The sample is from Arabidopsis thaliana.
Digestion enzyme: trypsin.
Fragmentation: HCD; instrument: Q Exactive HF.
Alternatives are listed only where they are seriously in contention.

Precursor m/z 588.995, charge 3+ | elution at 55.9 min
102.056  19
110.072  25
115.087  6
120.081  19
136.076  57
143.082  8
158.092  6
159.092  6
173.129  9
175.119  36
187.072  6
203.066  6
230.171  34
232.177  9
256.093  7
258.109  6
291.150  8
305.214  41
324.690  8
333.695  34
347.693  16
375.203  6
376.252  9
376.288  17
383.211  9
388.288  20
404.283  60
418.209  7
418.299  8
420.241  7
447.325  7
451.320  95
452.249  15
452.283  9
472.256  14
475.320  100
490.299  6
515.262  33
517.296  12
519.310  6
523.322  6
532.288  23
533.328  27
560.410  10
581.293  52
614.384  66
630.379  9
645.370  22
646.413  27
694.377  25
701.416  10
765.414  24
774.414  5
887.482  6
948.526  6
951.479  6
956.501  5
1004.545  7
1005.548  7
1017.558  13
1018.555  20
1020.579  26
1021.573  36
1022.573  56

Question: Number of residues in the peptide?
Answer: It has 10 residues.

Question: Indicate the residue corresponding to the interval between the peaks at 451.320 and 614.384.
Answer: The interval measures 163.064 and matches tyrosine (Y), residue mass 163.063.

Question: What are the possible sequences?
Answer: [TMTpro]-M[Oxidation]EIAADSLYK[TMTpro], probability 0.99

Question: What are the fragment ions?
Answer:
m/z 451.320: y(1)
m/z 614.384: y(2)
m/z 452.249: b(1)
m/z 581.293: b(2)
m/z 694.377: b(3)
m/z 765.414: b(4)
m/z 951.479: b(6)
m/z 517.296: b(2)-CH4SO
m/z 630.379: b(3)-CH4SO
m/z 701.416: b(4)-CH4SO
m/z 887.482: b(6)-CH4SO
m/z 258.109: int. AAD
m/z 102.056: Imm-E
m/z 136.076: Imm-Y
m/z 305.214: cleaved tag

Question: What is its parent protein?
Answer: Pyruvate dehydrogenase E1 component subunit alpha-1, mitochondrial (E1 ALPHA, P52901), residues 72 to 81 (shared; other genes: 5).

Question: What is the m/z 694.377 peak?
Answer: m/z 694.377: b(3), the first 3 residues (MEI), charge 1+.

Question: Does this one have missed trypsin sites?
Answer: Zero missed sites.

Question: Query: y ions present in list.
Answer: y1 and y2.